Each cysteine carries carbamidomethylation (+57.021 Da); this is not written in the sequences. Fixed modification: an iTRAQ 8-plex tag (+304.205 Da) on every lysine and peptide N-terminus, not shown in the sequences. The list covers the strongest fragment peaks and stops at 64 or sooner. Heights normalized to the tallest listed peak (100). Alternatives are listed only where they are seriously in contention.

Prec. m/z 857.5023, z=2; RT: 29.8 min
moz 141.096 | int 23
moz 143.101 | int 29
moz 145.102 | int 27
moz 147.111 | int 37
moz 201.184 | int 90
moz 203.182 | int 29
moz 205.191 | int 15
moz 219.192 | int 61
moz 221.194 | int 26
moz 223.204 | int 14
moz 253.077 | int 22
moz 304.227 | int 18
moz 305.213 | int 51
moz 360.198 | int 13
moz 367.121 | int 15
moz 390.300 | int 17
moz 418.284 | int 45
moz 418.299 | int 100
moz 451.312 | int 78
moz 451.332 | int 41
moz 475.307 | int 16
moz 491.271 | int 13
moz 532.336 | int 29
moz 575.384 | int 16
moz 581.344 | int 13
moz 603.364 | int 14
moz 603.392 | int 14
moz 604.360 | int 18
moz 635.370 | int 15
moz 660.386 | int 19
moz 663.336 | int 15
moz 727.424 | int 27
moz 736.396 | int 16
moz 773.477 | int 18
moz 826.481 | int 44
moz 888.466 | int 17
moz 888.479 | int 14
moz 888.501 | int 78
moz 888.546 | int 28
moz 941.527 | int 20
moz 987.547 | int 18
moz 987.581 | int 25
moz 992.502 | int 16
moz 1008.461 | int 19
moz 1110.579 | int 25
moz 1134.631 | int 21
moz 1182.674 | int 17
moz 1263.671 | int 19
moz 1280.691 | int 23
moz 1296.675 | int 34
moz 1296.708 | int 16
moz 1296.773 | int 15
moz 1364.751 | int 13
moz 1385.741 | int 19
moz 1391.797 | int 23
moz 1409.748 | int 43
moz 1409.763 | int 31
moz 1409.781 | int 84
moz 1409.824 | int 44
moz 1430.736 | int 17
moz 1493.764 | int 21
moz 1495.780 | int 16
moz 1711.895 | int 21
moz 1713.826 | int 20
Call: LGGAGLDVFEK - 0.99
Modifications: only the fixed ones
Calculated monoisotopic mass: 1712.9922 Da
Precursor error: -1.3 ppm
Bond coverage: 10 of 10
Stretches of unproven order: none
Annotated peaks:
moz 141.096 | int 23 | ion ?
moz 143.101 | int 29 | ion ?
moz 145.102 | int 27 | ion ?
moz 147.111 | int 37 | ion ?
moz 201.184 | int 90 | ion ?
moz 203.182 | int 29 | ion ?
moz 205.191 | int 15 | ion ?
moz 219.192 | int 61 | ion ?
moz 221.194 | int 26 | ion ?
moz 223.204 | int 14 | ion ?
moz 253.077 | int 22 | ion ?
moz 304.227 | int 18 | ion ?
moz 305.213 | int 51 | ion cleaved tag
moz 360.198 | int 13 | ion ?
moz 367.121 | int 15 | ion ?
moz 390.300 | int 17 | ion a1+
moz 418.284 | int 45 | ion ?
moz 418.299 | int 100 | ion b1+
moz 451.312 | int 78 | ion y1+
moz 451.332 | int 41 | ion ?
moz 475.307 | int 16 | ion b2+
moz 491.271 | int 13 | ion ?
moz 532.336 | int 29 | ion b3+
moz 575.384 | int 16 | ion ?
moz 581.344 | int 13 | ion ?
moz 603.364 | int 14 | ion b4+
moz 603.392 | int 14 | ion ?
moz 604.360 | int 18 | ion ?
moz 635.370 | int 15 | ion ?
moz 660.386 | int 19 | ion b5+
moz 663.336 | int 15 | ion ?
moz 727.424 | int 27 | ion y3+
moz 736.396 | int 16 | ion ?
moz 773.477 | int 18 | ion b6+
moz 826.481 | int 44 | ion y4+
moz 888.466 | int 17 | ion ?
moz 888.479 | int 14 | ion ?
moz 888.501 | int 78 | ion b7+
moz 888.546 | int 28 | ion ?
moz 941.527 | int 20 | ion y5+
moz 987.547 | int 18 | ion ?
moz 987.581 | int 25 | ion b8+
moz 992.502 | int 16 | ion ?
moz 1008.461 | int 19 | ion ?
moz 1110.579 | int 25 | ion ?
moz 1134.631 | int 21 | ion b9+
moz 1182.674 | int 17 | ion y8+
moz 1263.671 | int 19 | ion b10+
moz 1280.691 | int 23 | ion ?
moz 1296.675 | int 34 | ion ?
moz 1296.708 | int 16 | ion y10+
moz 1296.773 | int 15 | ion ?
moz 1364.751 | int 13 | ion ?
moz 1385.741 | int 19 | ion ?
moz 1391.797 | int 23 | ion ?
moz 1409.748 | int 43 | ion ?
moz 1409.763 | int 31 | ion ?
moz 1409.781 | int 84 | ion ?
moz 1409.824 | int 44 | ion ?
moz 1430.736 | int 17 | ion ?
moz 1493.764 | int 21 | ion ?
moz 1495.780 | int 16 | ion ?
moz 1711.895 | int 21 | ion ?
moz 1713.826 | int 20 | ion ?

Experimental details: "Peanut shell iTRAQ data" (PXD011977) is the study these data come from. The sample was sourced from Arachis hypogaea. Conditions of this sample: run type: fraction series; material: shell; extract: high-pH reversed-phase peptide fraction; itraq channels: mixed treatment conditions. Peptides were produced with trypsin as the protease. Recorded on TripleTOF 5600.